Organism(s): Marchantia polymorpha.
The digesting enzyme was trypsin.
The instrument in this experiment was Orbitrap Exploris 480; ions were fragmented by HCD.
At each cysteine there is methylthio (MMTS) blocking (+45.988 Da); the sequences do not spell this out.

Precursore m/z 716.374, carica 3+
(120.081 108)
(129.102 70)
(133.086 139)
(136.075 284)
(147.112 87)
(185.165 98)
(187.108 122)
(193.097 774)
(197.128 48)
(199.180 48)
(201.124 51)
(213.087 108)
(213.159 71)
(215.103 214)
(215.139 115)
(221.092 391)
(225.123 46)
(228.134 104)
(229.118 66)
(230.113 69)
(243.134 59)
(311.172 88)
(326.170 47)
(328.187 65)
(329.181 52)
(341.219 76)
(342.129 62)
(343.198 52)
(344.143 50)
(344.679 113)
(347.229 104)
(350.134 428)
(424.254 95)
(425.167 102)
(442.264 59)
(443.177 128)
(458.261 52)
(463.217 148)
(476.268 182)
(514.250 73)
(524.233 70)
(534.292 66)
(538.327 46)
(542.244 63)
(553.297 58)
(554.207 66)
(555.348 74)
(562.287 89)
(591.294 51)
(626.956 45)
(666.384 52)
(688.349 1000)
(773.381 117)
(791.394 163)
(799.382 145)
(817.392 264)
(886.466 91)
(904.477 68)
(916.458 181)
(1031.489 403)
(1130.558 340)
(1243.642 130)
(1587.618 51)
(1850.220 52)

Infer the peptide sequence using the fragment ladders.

The precursor is at m/z 716.374, its charge is 3+, and its neutral mass is 2146.100 Da.

y ladder, read from the C-terminal end, beginning with water plus a proton (19.018):
y1 147.112: +128.094 = K
y3 347.229: +200.117 = possibly L/I + S, or T + V (order not shown)
y4 476.268: +129.039 = E
y5 591.294: +115.026 = D
y6 688.349: +97.055 = P
y7 817.392: +129.043 = E
y8 916.458: +99.066 = V
y9 1031.489: +115.031 = D
y10 1130.558: +99.069 = V
y11 1243.642: +113.084 = L/I
Mass difference, last y ion to MH+: 903.47 = a stretch that the mass alone does not identify

Start at 1.007 (a proton) and follow the b series from the N-terminus:
b2 221.092: +220.085 = possibly G + Y (order not shown)
b3 350.134: +129.042 = E
b4 463.217: +113.083 = L/I
b5 562.287: +99.070 = V
b7 791.394: +229.107 = possibly Q + T (order not shown)
b8 904.477: +113.083 = L/I

So far the sequence reads (220.085 Da)ELV(229.107 Da)LLVDVEPDE(200.117 Da)K, with masses in place of the unread parts. Any L could be I.

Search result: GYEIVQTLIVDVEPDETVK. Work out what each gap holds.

Gap 220.085 -> GY (220.085)
Gap 229.107 -> QT (229.106)
Gap 200.117 -> TV (200.116)
Calculated mass 2146.105 Da; observed 2146.100 Da.

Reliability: 99%
Assigned peaks: 147.112 [y1]; 347.229 [y3]; 476.268 [y4]; 591.294 [y5]; 688.349 [y6]; 344.679 [y6^2]; 817.392 [y7]; 916.458 [y8]; 1031.489 [y9]; 1130.558 [y10]; 1243.642 [y11]; 221.092 [b2]; 350.134 [b3]; 463.217 [b4]; 562.287 [b5]; 791.394 [b7]; 904.477 [b8]; 129.102 [y1-H2O]; 458.261 [y4-H2O]; 799.382 [y7-H2O]; 773.381 [b7-H2O]; 886.466 [b8-H2O]; 193.097 [a2]; 534.292 [a5]; 185.165 [int. IV-CO]; 187.108 [int. VD-CO]; 197.128 [int. TL-H2O]; 201.124 [int. TV]; 213.087 [int. PD]; 213.159 [int. IV]; 215.103 [int. VD]; 215.139 [int. TL]; 225.123 [int. EI-H2O]; 228.134 [int. VQ]; 229.118 [int. VE]; 230.113 [int. QT]; 243.134 [int. EI]; 311.172 [int. VQT-H2O]; 326.170 [int. VEP]; 328.187 [int. IVD]; 329.181 [int. VQT]; 341.219 [int. IVQ]; 342.129 [int. EPD]; 343.198 [int. QTL]; 344.143 [int. DVE]; 442.264 [int. IVQT]; 443.177 [int. PDET]; 542.244 [int. PDETV]; 136.075 [imm. Y]